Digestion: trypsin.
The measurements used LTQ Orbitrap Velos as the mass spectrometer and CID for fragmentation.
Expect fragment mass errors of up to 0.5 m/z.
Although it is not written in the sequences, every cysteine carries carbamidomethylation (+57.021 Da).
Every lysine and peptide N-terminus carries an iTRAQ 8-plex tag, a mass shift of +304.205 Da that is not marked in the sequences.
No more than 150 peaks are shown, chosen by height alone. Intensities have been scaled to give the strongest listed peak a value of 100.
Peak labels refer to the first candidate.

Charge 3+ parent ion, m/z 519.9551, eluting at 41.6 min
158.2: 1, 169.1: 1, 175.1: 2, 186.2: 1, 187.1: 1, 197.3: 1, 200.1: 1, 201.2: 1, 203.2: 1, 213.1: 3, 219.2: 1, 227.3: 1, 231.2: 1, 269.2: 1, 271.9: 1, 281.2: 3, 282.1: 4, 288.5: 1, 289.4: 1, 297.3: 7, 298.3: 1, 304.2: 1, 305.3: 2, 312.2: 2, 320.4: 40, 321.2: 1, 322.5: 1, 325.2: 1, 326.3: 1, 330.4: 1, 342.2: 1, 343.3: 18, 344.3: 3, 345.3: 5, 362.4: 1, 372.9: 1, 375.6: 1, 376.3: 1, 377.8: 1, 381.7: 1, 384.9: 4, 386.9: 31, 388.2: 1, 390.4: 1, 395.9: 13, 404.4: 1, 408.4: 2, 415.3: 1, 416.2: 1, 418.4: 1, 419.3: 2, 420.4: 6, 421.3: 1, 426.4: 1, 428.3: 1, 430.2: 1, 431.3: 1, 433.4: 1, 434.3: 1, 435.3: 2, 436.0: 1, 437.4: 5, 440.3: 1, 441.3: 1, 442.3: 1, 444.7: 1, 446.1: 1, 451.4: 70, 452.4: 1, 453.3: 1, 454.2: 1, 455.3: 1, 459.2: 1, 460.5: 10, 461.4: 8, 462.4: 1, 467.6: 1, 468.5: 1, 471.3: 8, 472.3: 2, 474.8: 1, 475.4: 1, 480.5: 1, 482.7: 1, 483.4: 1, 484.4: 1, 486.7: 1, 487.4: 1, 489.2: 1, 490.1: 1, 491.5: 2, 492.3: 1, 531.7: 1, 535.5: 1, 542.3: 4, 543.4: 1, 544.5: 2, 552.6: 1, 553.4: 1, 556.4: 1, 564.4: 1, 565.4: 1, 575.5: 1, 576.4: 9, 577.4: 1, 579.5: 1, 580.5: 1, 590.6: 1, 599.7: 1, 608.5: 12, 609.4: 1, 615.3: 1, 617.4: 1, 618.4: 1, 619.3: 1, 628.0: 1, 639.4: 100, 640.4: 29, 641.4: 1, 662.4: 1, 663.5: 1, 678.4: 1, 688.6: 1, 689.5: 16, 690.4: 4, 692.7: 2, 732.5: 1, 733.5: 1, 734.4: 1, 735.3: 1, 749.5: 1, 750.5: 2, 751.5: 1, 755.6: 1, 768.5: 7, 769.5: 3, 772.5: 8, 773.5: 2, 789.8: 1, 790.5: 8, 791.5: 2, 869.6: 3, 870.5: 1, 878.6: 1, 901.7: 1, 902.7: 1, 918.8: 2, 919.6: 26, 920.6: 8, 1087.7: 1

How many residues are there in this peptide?
It has 12 residues.

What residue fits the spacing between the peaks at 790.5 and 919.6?
The spacing comes out at 129.1. That corresponds to glutamate (E), residue mass 129.0.

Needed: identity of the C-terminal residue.
Arginine, symbol R.

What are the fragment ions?
320.4 (y(6)++); 343.3 (y(3)); 384.9 (y(7)++); 395.9 (b(5)++); 435.3 (y(8)++); 451.4 (b(6)-H2O++); 460.5 (b(6)++); 461.4 (b(2)); 462.4 (b(2) 13C); 471.3 (y(4)); 472.3 (y(4) 13C); 542.3 (y(5)); 543.4 (y(5) 13C); 544.5 (b(8)++); 576.4 (b(3)); 577.4 (b(3) 13C); 608.5 (b(9)++); 639.4 (y(6)); 640.4 (y(6) 13C); 689.5 (b(4)); 690.4 (b(4) 13C); 768.5 (y(7)); 769.5 (y(7) 13C); 772.5 (b(5)-H2O); 773.5 (b(5)-H2O 13C); 790.5 (b(5)); 791.5 (b(5) 13C); 869.6 (y(8)); 870.5 (y(8) 13C); 919.6 (b(6)); 920.6 (b(6) 13C)

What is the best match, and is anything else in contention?
1. GVDLTEPAQPAR 99%